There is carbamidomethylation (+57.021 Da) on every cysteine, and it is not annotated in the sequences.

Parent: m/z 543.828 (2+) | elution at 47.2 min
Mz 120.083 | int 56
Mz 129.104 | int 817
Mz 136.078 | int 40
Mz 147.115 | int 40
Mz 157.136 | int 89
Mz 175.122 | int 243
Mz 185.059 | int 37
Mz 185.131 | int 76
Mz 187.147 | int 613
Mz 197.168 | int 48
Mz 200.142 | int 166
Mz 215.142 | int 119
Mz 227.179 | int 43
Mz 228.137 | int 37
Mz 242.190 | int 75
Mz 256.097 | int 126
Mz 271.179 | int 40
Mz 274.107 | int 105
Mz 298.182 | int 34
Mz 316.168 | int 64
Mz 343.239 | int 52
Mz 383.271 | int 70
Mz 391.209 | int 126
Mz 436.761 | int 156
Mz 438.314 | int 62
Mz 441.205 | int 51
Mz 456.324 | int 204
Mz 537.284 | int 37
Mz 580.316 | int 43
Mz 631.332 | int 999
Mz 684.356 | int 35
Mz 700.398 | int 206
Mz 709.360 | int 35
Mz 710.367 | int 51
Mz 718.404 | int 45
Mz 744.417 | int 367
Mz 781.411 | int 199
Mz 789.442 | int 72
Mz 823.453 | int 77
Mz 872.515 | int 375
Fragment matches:
- 175.122: y_1
- 187.147: a_2
- 215.142: b_2
- 242.190: int. IK
- 316.168: y_5++
- 343.239: b_3
- 436.761: y_7++
- 438.314: b_4-H2O
- 456.324: b_4
- 631.332: y_5
- 744.417: y_6
- 872.515: y_7
Candidate: TIKLPLMDR
Certainty: confident
Mods: none | Chemical formula: C48H87N13O13S | Explained intensity: 54% | Cleavages seen: 4 of 8 | Protein's organism: Brochothrix thermosphacta | Measured neutral mass: 1085.641 Da | Residues the ladder does not order: T1-I2, P5-D8

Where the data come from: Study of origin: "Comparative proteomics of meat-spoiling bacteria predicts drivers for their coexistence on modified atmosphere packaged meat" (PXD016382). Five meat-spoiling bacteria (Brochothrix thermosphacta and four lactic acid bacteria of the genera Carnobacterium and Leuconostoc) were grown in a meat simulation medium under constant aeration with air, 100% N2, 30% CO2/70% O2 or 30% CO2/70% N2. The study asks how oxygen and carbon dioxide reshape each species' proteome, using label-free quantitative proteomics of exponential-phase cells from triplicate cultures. The sample: material: bacterial cells; medium: meat simulation medium; time: exponential growth phase. Proteins were digested with trypsin. Measured on Q Exactive HF-X (HCD).